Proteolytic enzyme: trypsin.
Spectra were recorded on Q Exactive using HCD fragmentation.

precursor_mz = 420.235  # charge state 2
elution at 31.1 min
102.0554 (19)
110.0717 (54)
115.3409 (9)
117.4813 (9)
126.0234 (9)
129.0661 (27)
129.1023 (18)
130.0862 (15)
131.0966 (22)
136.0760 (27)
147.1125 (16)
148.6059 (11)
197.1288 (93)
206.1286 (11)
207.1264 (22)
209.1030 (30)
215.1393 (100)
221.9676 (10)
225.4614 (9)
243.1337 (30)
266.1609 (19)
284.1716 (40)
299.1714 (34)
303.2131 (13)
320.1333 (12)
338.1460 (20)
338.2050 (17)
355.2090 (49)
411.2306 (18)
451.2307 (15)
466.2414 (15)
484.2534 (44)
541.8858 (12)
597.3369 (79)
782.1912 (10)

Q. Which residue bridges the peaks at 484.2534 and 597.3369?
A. Subtraction gives 113.0835, which matches the residue mass of leucine or isoleucine (L/I) (113.0841).

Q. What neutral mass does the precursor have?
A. Neutral mass = 2 × (m/z − 1.00728) = 838.455 Da.

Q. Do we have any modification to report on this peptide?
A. No.

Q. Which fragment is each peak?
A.
147.1125	y1
284.1716	y2
355.2090	y3
484.2534	y4
597.3369	y5
299.1714	y5++
243.1337	b2
129.1023	y1-H2O
130.0862	y1-NH3
266.1609	y2-H2O
466.2414	y4-H2O
338.2050	b3-H2O
102.0554	a1
215.1393	a2
411.2306	parent-H2O++
209.1030	internal AH
320.1333	internal EAH-H2O
338.1460	internal EAH
451.2307	internal LEAH
110.0717	immonium H

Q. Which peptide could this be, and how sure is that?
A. EILEAHK
Confidence: secure
Other possibilities: none

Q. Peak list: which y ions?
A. y1, y2, y3, y4 and y5.

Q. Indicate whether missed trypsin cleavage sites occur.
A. No, none.

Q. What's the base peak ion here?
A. m/z 215.1393 is due to a2, that is, the first 2 residues (EI), charge 1+, minus CO.